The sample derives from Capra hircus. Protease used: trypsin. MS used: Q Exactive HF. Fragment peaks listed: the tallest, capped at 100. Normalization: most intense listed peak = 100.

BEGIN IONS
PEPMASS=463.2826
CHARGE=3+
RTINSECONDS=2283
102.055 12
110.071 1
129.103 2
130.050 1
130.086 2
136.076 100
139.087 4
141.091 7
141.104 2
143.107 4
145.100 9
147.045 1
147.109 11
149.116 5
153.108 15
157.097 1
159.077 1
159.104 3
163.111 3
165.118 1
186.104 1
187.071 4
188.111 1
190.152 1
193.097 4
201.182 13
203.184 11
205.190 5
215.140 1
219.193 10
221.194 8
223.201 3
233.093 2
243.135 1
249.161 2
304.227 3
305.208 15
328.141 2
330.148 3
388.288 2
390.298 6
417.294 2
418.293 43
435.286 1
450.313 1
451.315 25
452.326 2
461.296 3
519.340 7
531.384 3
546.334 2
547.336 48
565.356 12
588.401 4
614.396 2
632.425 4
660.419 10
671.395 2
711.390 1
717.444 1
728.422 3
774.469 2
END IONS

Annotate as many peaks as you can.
{"y1": 451.315, "y3": 671.395, "b1": 418.293, "b2": 531.384, "b3": 588.401, "b4": 717.444, "b5": 774.469, "a1": 390.298, "int. GE-CO": 159.077, "int. GE": 187.071, "imm. E": 102.055, "imm. Y": 136.076}

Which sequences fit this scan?
1. [iTRAQ8plex]-LLGEGYK[iTRAQ8plex] (prob. 0.95)

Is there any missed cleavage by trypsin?
No missed cleavages.

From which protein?
Platelet-derived growth factor receptor beta (PDGFRB, A0A8C2NBM8), residues 1008 to 1014.

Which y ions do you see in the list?
y1 and y3.